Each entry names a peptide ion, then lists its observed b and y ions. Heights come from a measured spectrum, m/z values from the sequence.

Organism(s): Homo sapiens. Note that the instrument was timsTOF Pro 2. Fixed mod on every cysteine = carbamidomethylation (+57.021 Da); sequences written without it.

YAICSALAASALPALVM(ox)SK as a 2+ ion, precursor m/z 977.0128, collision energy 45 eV
- 235.108: 70 b2
- 348.192: 59 b3
- 381.180: 41 y3
- 480.249: 100 y4
- 508.222: 53 b4
- 593.333: 45 y5
- 666.292: 39 b6
- 761.423: 38 y7
- 779.376: 57 b7
- 850.413: 34 b8
- 874.507: 51 y8
- 921.450: 50 b9
- 945.544: 53 y9
- 1008.482: 26 b10
- 1032.576: 16 y10
- 1079.519: 38 b11
- 1103.613: 54 y11
- 1174.650: 32 y12
- 1192.603: 49 b12
- 1287.734: 21 y13

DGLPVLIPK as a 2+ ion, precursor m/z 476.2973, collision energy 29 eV
- 244.166: 100 y2
- 286.140: 91 b3
- 470.334: 88 y4
- 569.402: 74 y5
- 666.455: 69 y6

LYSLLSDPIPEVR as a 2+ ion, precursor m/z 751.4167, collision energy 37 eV
- 274.187: 51 y2
- 277.155: 100 b2
- 364.187: 86 b3
- 477.271: 83 b4
- 500.283: 64 y4
- 590.355: 69 b5
- 677.387: 67 b6
- 710.420: 93 y6
- 792.414: 67 b7
- 825.446: 59 y7
- 912.479: 41 y8
- 1025.563: 46 y9
- 1225.679: 35 y11

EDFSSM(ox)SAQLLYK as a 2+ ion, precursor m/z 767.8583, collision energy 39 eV
- 245.077: 77 b2
- 310.176: 78 y2
- 392.145: 59 b3
- 423.260: 63 y3
- 479.177: 51 b4
- 536.344: 29 y4
- 566.209: 76 b5
- 664.403: 99 y5
- 713.245: 65 b6
- 735.440: 67 y6
- 800.277: 49 b7
- 822.472: 73 y7
- 969.507: 71 y8
- 1056.539: 100 y9
- 1143.571: 57 y10

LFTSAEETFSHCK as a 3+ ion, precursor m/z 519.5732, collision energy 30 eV
- 261.160: 52 b2
- 307.143: 68 y2
- 390.179: 91 y6^2
- 444.202: 40 y3
- 519.221: 100 y8^2
- 531.234: 90 y4
- 554.740: 94 y9^2
- 598.256: 79 y10^2
- 648.780: 69 y11^2
- 678.303: 61 y5
- 778.362: 54 b7
- 779.350: 71 y6
- 908.393: 49 y7
- 1037.436: 36 y8
- 1108.473: 33 y9
- 1195.505: 47 y10

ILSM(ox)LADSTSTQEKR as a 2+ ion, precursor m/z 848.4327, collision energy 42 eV
- 314.207: 100 b3
- 461.243: 93 b4
- 560.315: 50 y4
- 574.327: 81 b5
- 645.364: 55 b6
- 748.395: 70 y6
- 760.391: 35 b7
- 849.442: 61 y7
- 936.474: 64 y8
- 1035.503: 41 b10
- 1051.501: 57 y9
- 1122.539: 64 y10

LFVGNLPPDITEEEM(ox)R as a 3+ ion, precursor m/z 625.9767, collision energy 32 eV
- 261.160: 69 b2
- 360.228: 67 b3
- 451.197: 64 y3
- 531.293: 33 b5
- 580.240: 78 y4
- 616.777: 100 y10^2
- 644.377: 72 b6
- 709.282: 53 y5
- 741.429: 44 b7
- 810.330: 85 y6
- 953.509: 59 b9
- 1066.593: 42 b10
- 1135.494: 40 y9

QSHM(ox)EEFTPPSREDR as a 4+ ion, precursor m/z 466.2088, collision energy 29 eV
- 428.717: 61 y7^2
- 479.241: 54 y8^2
- 552.775: 100 y9^2
- 617.297: 70 y10^2
- 629.235: 71 b5
- 722.320: 49 b12^2
- 759.374: 49 y6

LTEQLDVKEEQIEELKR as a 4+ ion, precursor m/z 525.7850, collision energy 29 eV
- 337.695: 58 y5^2
- 416.298: 20 y3
- 472.240: 38 b4
- 545.341: 50 y4
- 587.309: 38 y9^2
- 674.383: 100 y5
- 700.891: 46 y11^2
- 758.404: 37 y12^2
- 787.467: 31 y6
- 799.420: 41 b7
- 814.946: 53 y13^2
- 878.976: 7 y14^2
- 915.526: 15 y7
- 1173.611: 44 y9
- 1301.706: 26 y10
- 1400.774: 36 y11

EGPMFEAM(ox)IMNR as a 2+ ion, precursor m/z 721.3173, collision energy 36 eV
- 284.124: 31 b3
- 289.162: 30 y2
- 415.165: 24 b4
- 420.202: 26 y3
- 533.286: 40 y4
- 562.233: 22 b5
- 680.322: 52 y5
- 691.276: 29 b6
- 751.359: 100 y6
- 762.313: 25 b7
- 880.402: 78 y7
- 909.348: 10 b8
- 1022.432: 11 b9
- 1027.470: 71 y8
- 1158.510: 18 y9
- 1267.516: 25 b11

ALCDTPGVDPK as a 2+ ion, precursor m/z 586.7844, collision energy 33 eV
- 244.166: 79 y2
- 345.159: 44 b3
- 515.282: 33 y5
- 612.335: 100 y6
- 713.383: 37 y7
- 715.308: 24 b7
- 814.376: 33 b8
- 828.410: 60 y8
- 929.403: 34 b9
- 988.440: 36 y9